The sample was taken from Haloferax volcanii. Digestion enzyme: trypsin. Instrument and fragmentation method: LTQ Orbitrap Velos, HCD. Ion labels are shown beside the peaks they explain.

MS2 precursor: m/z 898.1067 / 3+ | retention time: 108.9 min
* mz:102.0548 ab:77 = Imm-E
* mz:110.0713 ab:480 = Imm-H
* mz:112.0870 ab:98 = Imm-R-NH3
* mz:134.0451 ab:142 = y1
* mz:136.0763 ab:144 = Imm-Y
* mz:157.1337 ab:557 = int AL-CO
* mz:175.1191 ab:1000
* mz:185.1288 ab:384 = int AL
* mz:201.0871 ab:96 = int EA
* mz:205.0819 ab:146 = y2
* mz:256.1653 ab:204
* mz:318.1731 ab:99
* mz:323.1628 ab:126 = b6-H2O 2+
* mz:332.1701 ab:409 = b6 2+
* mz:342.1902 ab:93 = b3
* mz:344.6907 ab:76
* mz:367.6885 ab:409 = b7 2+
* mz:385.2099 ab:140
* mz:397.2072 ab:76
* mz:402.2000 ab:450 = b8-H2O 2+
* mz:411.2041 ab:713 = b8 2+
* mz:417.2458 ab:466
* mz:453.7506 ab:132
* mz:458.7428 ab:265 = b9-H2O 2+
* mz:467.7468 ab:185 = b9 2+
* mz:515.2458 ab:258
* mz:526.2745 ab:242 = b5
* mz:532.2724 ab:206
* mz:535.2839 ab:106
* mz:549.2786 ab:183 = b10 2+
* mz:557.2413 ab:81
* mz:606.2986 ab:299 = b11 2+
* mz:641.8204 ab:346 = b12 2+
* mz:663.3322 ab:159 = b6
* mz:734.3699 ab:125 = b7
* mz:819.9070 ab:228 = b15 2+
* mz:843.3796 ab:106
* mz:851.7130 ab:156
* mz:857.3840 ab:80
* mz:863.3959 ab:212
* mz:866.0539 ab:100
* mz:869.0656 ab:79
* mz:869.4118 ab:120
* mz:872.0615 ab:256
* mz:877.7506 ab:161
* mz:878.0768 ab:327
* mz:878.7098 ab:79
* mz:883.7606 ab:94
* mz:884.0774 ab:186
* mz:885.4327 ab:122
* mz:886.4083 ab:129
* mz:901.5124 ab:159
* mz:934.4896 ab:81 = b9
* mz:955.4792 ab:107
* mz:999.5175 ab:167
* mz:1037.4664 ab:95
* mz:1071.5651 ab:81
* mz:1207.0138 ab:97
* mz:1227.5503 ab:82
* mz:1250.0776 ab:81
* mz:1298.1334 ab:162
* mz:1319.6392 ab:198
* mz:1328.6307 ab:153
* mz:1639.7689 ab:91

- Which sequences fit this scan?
  RANPSHASLYNALQDVLHSVQGEAD
Estimated probability: 99%

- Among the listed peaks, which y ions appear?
  y1 and y2.